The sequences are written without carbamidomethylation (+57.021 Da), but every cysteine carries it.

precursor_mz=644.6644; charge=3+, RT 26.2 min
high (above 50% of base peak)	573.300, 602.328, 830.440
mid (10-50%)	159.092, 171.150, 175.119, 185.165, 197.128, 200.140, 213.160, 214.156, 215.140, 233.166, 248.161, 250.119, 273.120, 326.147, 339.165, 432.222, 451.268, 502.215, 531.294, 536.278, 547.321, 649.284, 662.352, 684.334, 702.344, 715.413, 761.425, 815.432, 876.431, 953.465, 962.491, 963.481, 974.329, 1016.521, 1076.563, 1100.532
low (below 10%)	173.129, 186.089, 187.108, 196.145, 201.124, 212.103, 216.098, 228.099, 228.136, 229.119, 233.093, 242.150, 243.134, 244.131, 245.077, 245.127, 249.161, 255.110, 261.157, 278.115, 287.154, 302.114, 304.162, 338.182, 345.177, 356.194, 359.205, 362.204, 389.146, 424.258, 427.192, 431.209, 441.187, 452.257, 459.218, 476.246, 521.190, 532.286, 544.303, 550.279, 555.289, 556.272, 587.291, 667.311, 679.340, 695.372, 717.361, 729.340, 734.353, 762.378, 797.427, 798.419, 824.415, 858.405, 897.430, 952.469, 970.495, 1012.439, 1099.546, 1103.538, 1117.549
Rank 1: QLNIKDEEFIEPNNTK [very strong]
Error: +4.0 ppm
Assignments: [(248.161, "y2"), (362.204, "y3"), (476.246, "y4"), (573.300, "y5"), (287.154, "y5^2"), (702.344, "y6"), (815.432, "y7"), (962.491, "y8"), (242.150, "b2"), (356.194, "b3"), (970.495, "b8"), (1117.549, "b9"), (345.177, "y3-NH3"), (459.218, "y4-NH3"), (555.289, "y5-H2O"), (556.272, "y5-NH3"), (684.334, "y6-H2O"), (338.182, "b3-H2O"), (339.165, "b3-NH3"), (451.268, "b4-H2O"), (695.372, "b6-NH3"), (824.415, "b7-NH3"), (952.469, "b8-H2O"), (953.465, "b8-NH3"), (1099.546, "b9-H2O"), (1100.532, "b9-NH3"), (550.279, "b9-H2O^2"), (214.156, "a2"), (326.147, "internal-PNN"), (427.192, "internal-PNNT"), (502.215, "internal-KDEE"), (521.190, "internal-DEEF")]
Apparently also in the isolation window: AGGSWDLAVQER (2+), giving y1 175.119, b3 186.089, b4 273.120, y2 304.162, y3 432.222, y5 602.328, y6 715.413, y7 830.440, y8 1016.521

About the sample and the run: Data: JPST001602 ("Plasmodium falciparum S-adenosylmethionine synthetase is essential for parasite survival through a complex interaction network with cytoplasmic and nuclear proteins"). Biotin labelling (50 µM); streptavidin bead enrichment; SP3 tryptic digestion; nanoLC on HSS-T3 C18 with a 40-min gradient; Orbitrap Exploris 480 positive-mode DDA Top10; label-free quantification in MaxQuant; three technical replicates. Recorded for this sample: organism: Plasmodium falciparum; strain: NF54; extract: streptavidin pull-down of biotinylated proteins; method: nanoLC-MS/MS Orbitrap Exploris 480 DDA positive mode. Proteolysis: trypsin. Fragmentation was carried out by HCD.